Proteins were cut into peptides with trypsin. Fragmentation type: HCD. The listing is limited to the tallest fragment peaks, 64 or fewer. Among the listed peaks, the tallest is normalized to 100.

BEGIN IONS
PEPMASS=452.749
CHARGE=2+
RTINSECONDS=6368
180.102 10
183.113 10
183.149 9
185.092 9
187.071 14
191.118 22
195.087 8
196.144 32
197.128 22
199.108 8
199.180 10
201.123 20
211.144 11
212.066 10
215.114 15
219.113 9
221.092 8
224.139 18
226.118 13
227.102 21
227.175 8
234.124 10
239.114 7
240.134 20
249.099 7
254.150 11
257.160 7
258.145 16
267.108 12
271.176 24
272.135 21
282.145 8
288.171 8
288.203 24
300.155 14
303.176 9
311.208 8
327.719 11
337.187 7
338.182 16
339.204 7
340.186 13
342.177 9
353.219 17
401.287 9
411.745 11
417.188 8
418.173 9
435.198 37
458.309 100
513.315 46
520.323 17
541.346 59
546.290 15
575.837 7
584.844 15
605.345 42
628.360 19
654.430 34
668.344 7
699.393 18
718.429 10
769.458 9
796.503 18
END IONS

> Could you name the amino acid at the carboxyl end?
R = arginine.

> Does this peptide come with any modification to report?
Yes, the peptide has oxidation on M4.

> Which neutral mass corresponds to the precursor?
903.483 Da, found by subtracting 1.00728 from the m/z and multiplying the difference by 2.

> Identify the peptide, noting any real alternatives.
ADLM(+15.99)GIIR (99%)

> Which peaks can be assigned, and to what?
187.071  b2
271.176  y2-NH3
282.145  b3-H2O
288.203  y2
300.155  b3
303.176  y5²⁺
401.287  y3
458.309  y4
541.346  y5-CH4SO
605.345  y5
654.430  y6-CH4SO
718.429  y6
769.458  y7-CH4SO

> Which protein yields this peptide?
Adenylylsulfate reductase, alpha subunit (apsA, Q8KE27), residues 89 to 96.